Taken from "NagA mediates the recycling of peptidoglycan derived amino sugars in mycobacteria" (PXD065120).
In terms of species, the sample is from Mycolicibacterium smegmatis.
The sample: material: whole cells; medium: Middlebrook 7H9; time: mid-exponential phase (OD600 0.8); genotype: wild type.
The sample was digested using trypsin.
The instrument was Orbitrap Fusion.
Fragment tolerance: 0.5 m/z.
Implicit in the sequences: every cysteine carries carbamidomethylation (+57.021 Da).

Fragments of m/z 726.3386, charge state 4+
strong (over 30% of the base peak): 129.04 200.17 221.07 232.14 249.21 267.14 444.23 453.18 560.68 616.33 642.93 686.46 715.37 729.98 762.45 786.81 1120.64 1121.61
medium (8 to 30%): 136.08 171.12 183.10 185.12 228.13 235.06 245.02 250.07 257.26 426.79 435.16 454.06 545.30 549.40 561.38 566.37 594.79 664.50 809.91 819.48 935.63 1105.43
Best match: EHWLPAHFTGDSSAVM[Oxidation]PGNHVATPDGR, 90%
Modifications: oxidation on M16 | Error: +0.0 ppm | Cleavages seen: 9 of 26 | Residues whose order the peaks leave open: E1-H2, P5-N19, P24-D25, G26-R27
Explained peaks: 232.14 y2; 267.14 b2; 426.79 y8(2+); 435.16 b3-H2O; 444.23 y4; 453.18 b3; 454.06 b3+i; 545.30 y5; 560.68 b9(2+) or y11(2+); 566.37 b4; 616.33 y6; 715.37 y7; 729.98 b20(3+); 786.81 b22(3+); 1120.64 y11 or y22(2+)